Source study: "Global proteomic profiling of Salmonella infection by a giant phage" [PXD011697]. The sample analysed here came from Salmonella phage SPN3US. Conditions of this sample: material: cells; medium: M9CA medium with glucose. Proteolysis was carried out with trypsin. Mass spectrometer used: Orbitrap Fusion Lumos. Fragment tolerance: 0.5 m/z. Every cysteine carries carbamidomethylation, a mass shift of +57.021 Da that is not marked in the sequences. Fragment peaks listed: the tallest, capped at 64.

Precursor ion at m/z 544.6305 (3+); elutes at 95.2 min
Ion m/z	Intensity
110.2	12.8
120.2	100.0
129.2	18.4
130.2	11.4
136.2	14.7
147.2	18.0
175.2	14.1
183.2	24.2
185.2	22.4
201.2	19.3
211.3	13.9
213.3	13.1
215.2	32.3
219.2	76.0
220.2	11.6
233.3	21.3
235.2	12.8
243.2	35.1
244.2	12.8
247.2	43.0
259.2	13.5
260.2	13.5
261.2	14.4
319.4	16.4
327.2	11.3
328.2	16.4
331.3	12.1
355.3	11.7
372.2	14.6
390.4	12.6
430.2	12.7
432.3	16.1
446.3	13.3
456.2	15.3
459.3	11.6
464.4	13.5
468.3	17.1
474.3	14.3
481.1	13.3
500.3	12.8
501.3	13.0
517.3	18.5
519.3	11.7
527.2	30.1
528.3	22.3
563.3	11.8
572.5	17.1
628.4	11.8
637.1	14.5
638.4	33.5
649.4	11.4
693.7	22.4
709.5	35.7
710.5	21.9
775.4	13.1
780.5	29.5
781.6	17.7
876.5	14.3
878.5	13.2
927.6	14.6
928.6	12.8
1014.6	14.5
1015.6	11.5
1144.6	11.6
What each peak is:
110.2 H immonium
120.2 F immonium
129.2 y1-H2O
147.2 y1
219.2 a2
243.2 y2-NH3
247.2 b2
260.2 y2
261.2 y8^3
331.3 y3
355.3 y7^2
464.4 y9^2
468.3 y4
517.3 b10-H2O^2
563.3 y11-H2O^2 or y5-H2O
572.5 y11^2
637.1 y12^2
638.4 y6
693.7 y13^2
709.5 y7
780.5 y8
781.6 y8 iso1
927.6 y9
1014.6 y10
1015.6 y10 iso1
Leading candidate: VFLEESFAAGLHALK
ID confidence: almost certain, 99%
Monoisotopic mass: 1630.8719 Da
Mass error: -1.4 ppm
Share of listed intensity explained: 51%
Bond coverage: 12 of 14
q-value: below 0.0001
Neutral mass: 1630.870 Da
Stretches of unproven order: V1-F2, G10-L11